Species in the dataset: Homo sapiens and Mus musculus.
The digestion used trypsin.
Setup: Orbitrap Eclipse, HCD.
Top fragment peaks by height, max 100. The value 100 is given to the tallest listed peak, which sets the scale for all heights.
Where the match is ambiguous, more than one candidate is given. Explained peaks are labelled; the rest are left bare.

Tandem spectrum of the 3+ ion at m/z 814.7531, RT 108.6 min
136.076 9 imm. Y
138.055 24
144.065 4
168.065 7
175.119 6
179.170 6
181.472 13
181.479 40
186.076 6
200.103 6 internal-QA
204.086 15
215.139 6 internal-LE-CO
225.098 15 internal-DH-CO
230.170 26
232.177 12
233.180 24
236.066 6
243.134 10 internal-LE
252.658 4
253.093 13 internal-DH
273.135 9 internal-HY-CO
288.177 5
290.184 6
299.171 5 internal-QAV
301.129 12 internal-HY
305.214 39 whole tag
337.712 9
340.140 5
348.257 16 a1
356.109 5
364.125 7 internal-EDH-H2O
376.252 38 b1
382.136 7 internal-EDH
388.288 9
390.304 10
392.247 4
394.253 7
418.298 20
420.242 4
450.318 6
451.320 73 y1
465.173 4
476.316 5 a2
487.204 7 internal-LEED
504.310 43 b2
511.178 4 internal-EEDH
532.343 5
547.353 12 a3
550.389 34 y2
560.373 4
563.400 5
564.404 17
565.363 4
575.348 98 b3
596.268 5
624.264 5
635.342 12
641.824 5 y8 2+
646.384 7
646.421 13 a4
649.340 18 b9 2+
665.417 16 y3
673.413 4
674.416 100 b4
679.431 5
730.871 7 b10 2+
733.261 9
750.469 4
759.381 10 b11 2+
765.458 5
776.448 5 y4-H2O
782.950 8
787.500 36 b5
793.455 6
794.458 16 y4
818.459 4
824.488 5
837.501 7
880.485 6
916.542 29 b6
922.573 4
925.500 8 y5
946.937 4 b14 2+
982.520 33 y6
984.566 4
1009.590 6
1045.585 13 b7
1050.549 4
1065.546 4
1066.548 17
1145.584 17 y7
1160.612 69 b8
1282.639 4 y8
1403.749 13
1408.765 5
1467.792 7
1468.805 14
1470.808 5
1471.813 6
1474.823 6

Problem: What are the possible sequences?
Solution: [+304.2071]-AQAVLEEDHYGMEDVK[+304.2071] (confidence 0.99)
Likely co-fragmented peptide: [+304.2071]-INNFSADIK[+304.2071]/2 at m/z 815.48, with b2 = 532.34; y2 = 564.40; b3 = 646.38; y3 = 679.43; y4 = 750.47; b4 = 793.46; y5 = 837.50; b5 = 880.49; y6 = 984.57; b7 = 1066.55